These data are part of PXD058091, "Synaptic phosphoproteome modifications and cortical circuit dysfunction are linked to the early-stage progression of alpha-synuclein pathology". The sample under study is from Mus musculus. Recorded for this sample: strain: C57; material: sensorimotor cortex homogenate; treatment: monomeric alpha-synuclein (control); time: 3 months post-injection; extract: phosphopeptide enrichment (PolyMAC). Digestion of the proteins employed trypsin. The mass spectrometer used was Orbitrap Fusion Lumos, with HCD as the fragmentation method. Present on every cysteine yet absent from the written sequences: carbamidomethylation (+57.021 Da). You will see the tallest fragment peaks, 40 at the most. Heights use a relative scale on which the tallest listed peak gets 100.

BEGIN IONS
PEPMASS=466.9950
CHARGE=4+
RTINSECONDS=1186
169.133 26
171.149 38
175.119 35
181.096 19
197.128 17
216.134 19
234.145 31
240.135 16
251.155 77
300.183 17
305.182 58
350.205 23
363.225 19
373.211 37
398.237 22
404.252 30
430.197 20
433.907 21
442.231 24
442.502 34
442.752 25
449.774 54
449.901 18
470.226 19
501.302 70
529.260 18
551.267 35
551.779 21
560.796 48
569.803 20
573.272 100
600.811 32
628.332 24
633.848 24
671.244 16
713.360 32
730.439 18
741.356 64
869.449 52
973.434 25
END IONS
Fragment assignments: 234.145 y2; 305.182 y3; 404.252 y4; 501.302 y5; 251.155 y5++; 730.439 y7; 449.774 y9++; 300.183 y9+++; 430.197 b4; 216.134 y2-H2O; 741.356 b7-H3PO4; 869.449 b8-H3PO4; 569.803 b11-H3PO4++; 633.848 b12-H3PO4++; 442.502 precursor-H3PO4++++; 169.133 int. PV-CO; 197.128 int. PV; 398.237 int. KPAT; 442.752 precursor-H3PO4++++ 13C
Candidates:
* ADSRES(ph)LKPATKPVASK | 0.75
* ADS(ph)RESLKPATKPVASK | 0.25
The doubt is over which residue is modified.
Protein match: Microtubule-associated protein 1B (Map1b, P14873)
Observed mass: 1863.951 Da